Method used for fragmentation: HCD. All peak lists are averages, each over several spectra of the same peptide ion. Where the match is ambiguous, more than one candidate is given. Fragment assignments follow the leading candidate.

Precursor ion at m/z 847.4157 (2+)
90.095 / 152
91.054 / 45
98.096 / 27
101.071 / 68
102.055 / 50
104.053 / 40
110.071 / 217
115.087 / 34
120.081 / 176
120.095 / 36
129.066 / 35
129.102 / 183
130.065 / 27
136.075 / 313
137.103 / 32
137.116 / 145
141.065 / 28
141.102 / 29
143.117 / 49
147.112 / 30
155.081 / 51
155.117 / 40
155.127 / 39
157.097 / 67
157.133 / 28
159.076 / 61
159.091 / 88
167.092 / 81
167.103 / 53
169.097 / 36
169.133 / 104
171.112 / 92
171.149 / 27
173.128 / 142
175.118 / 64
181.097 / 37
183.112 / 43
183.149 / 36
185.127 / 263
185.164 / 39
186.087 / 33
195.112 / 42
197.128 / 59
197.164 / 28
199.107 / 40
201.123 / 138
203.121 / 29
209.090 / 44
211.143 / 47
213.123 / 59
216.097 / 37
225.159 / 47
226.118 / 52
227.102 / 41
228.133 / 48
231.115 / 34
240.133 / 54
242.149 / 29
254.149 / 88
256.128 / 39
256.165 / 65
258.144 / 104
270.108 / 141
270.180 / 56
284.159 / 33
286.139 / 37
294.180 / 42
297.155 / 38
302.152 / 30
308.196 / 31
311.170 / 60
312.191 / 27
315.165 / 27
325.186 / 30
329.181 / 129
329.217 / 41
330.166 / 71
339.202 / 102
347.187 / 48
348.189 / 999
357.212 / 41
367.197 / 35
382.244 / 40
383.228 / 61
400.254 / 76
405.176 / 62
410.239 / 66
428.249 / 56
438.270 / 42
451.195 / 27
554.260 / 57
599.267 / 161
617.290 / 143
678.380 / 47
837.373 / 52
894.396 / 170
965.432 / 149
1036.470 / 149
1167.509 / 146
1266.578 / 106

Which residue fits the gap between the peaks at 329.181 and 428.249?
The residue matching the gap of 99.068 is valine (V), residue mass 99.068.

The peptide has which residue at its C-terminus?
Arginine [R].

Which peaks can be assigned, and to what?
185.127 -> y1 +R[+10.0083], 348.189 -> y2 +Y, 617.290 -> y5 +PGD, 837.373 -> y7 +GY, 894.396 -> y8 +G, 965.432 -> y9 +A, 1036.470 -> y10 +A, 1167.509 -> y11 +M, 1266.578 -> y12 +V, 159.076 -> b2 +AS, 329.181 -> b4 +LG, 428.249 -> b5 +V, 141.065 -> b2-18, 254.149 -> b3-18, 311.170 -> b4-18, 410.239 -> b5-18, 400.254 -> a5, 101.071 -> int. AG-28, 129.066 -> int. AG, 129.102 -> int. GV-28, 143.117 -> int. LG-28, 155.081 -> int. PG, 157.097 -> int. GV, 171.112 -> int. LG, 173.128 -> int. SL-28, 183.112 -> int. SL-18, 186.087 -> int. AGG, 201.123 -> int. SL, 203.121 -> int. VM-28, 231.115 -> int. VM, 240.133 -> int. SLG-18, 256.165 -> int. GVV, 258.144 -> int. SLG, 270.108 -> int. PGD, 270.180 -> int. LGV, 302.152 -> int. VMA, 357.212 -> int. SLGV, 104.053 -> imm. M, 136.075 -> imm. Y

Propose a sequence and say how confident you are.
ASLGVVMAAGGYPGDYR[+10.0083] 0.99

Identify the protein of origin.
Phosphoribosylamine--glycine ligase (purD, P15640), residues 330 to 346.

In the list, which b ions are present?
b2, b4 and b5.